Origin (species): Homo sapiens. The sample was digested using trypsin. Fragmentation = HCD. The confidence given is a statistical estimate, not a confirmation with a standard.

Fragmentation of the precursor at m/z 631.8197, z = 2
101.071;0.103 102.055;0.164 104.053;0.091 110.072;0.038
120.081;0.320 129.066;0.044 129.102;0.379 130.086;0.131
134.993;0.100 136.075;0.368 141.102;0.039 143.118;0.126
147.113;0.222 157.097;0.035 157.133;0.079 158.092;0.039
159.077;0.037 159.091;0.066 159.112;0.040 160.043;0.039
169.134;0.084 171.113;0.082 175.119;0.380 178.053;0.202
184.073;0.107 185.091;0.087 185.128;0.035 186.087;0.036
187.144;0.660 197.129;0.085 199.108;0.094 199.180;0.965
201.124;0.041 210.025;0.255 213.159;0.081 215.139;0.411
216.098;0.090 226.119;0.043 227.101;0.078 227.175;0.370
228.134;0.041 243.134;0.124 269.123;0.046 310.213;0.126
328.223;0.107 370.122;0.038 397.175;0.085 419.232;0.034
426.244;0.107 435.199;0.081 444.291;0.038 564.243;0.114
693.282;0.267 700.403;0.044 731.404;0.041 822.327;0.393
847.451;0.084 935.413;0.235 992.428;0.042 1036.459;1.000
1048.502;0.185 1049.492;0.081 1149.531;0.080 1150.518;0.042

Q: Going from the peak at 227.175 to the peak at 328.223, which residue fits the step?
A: The gap amounts to 101.048; the matching residue is threonine (T) at residue mass 101.048.

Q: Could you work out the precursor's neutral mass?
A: The value is 1261.625 Da, the product of (m/z − 1.00728) and 2.

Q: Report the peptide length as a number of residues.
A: It has 10 residues.

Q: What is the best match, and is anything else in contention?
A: IITLQ[Deamidated]EEMER, probability 99%

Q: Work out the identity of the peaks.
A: immonium E = 102.055; immonium M = 104.053; y1-17 = 158.092; y1 = 175.119; internal IT-28 = 187.144; internal IT-18 = 197.129; a2 = 199.180; internal IT = 215.139; b2 = 227.175; internal LQ[Deamidated] = 243.134; b3-18 = 310.213; b3 = 328.223; y3 = 435.199; y4 = 564.243; y5 = 693.282; y6 = 822.327; y7 = 935.413; y8 = 1036.459; y9 = 1149.531

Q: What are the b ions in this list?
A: b2 and b3.

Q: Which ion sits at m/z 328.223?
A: The peak at m/z 328.223 belongs to b3, i.e. the first 3 residues (IIT), charge 1+.